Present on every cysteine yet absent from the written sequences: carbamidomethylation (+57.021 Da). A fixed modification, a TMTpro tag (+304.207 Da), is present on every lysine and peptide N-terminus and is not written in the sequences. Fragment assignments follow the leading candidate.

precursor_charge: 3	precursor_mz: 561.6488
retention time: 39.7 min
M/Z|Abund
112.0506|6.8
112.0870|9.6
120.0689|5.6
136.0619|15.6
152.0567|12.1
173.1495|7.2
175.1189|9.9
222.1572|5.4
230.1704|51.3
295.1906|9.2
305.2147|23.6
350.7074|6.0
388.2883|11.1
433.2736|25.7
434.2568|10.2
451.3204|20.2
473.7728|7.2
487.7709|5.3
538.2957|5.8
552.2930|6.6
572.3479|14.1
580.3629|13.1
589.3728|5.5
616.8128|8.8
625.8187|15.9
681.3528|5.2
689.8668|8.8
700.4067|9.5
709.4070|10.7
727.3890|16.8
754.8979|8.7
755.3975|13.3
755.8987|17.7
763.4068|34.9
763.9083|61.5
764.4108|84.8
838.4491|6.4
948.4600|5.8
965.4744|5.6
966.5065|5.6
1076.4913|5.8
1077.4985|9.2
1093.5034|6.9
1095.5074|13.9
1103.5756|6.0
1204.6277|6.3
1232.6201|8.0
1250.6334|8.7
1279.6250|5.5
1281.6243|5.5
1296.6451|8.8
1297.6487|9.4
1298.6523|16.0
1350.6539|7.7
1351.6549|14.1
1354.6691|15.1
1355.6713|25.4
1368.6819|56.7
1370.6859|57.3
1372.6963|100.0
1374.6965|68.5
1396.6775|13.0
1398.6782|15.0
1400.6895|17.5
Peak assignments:
112.0870	immonium R-17
295.1906	b2(2+)
305.2147	whole tag
350.7074	b3-17(2+)
433.2736	b1
451.3204	y1
487.7709	b5(2+)
552.2930	b6(2+)
572.3479	b2-17
580.3629	y2
589.3728	b2
616.8128	b7(2+)
700.4067	b3-17
709.4070	y3
838.4491	y4
966.5065	y5
1103.5756	b6
1204.6277	a7
1232.6201	b7
Ranked matches:
1) QRQQEEEK - 0.90
Modified residues: only the fixed ones; Chemical formula: C58[13C]14H121N17[15N]4O24; Calculated mass: 1681.9244 Da; Precursor mass error: +0.1 ppm; Bond coverage: 7 of 7; Species: Homo sapiens; Precursor neutral mass: 1681.925 Da; Order not fixed by the main ion series: none

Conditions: Sample source (organism): Homo sapiens. The protein sample was treated with trypsin for digestion. Mass spectrometer: Orbitrap Exploris 480. Fragmentation method: HCD.